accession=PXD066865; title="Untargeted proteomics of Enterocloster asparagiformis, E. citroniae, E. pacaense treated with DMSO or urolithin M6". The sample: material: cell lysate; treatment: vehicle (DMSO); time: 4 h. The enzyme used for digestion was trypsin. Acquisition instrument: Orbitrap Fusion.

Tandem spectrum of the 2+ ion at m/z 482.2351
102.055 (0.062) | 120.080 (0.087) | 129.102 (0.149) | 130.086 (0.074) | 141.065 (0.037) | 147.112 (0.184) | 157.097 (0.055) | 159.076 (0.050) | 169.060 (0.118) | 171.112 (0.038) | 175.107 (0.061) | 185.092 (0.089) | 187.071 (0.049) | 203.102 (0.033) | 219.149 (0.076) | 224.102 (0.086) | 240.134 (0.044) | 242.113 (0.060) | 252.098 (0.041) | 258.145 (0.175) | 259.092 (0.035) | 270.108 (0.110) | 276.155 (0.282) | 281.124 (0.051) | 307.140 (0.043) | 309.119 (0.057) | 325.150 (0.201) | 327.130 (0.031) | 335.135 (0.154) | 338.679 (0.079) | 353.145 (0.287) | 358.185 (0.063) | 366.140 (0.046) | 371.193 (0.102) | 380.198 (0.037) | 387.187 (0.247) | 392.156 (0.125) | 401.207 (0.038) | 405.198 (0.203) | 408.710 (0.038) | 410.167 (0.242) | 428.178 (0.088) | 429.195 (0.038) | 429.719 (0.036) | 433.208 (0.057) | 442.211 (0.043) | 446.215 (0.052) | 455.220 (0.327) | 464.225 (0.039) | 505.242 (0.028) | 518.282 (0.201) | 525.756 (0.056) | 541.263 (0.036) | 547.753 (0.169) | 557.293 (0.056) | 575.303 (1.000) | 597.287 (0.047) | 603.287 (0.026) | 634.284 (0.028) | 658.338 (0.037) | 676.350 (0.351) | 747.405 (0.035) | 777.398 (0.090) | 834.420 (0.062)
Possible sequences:
1. EGTTGLEEK (high, 99%)
Modified residues: none; Formula: C39H66N10O18; Matched intensity: 59%; Cleavages seen: 8 of 8; Protein: D-ribose ABC transporter substrate-binding protein (WMQ36_02005, A0ABV1D021); Location: 329-337; Organism: Enterocloster hominis; Neutral mass: 962.456 Da
Identified fragments:
102.055 (0.062) = a1 | 120.080 (0.087) = ? | 129.102 (0.149) = y1-H2O | 130.086 (0.074) = y1-NH3 | 141.065 (0.037) = ? | 147.112 (0.184) = y1 | 157.097 (0.055) = ? | 159.076 (0.050) = a2 | 169.060 (0.118) = b2-H2O | 171.112 (0.038) = int GL | 175.107 (0.061) = int TT-CO | 185.092 (0.089) = int TT-H2O | 187.071 (0.049) = b2 | 203.102 (0.033) = int TT | 219.149 (0.076) = ? | 224.102 (0.086) = ? | 240.134 (0.044) = ? | 242.113 (0.060) = ? | 252.098 (0.041) = ? | 258.145 (0.175) = y2-H2O | 259.092 (0.035) = int EE | 270.108 (0.110) = b3-H2O | 276.155 (0.282) = y2 | 281.124 (0.051) = ? | 307.140 (0.043) = ? | 309.119 (0.057) = ? | 325.150 (0.201) = ? | 327.130 (0.031) = ? | 335.135 (0.154) = ? | 338.679 (0.079) = y6++ | 353.145 (0.287) = ? | 358.185 (0.063) = ? | 366.140 (0.046) = ? | 371.193 (0.102) = ? | 380.198 (0.037) = y7-H2O++ | 387.187 (0.247) = y3-H2O | 392.156 (0.125) = ? | 401.207 (0.038) = ? | 405.198 (0.203) = y3 | 408.710 (0.038) = y8-H2O++ | 410.167 (0.242) = ? | 428.178 (0.088) = b5-H2O | 429.195 (0.038) = int GLEE | 429.719 (0.036) = ? | 433.208 (0.057) = ? | 442.211 (0.043) = ? | 446.215 (0.052) = ? | 455.220 (0.327) = ? | 464.225 (0.039) = ? | 505.242 (0.028) = ? | 518.282 (0.201) = y4 | 525.756 (0.056) = ? | 541.263 (0.036) = b6-H2O | 547.753 (0.169) = ? | 557.293 (0.056) = y5-H2O | 575.303 (1.000) = y5 | 597.287 (0.047) = ? | 603.287 (0.026) = ? | 634.284 (0.028) = ? | 658.338 (0.037) = y6-H2O | 676.350 (0.351) = y6 | 747.405 (0.035) = ? | 777.398 (0.090) = y7 | 834.420 (0.062) = y8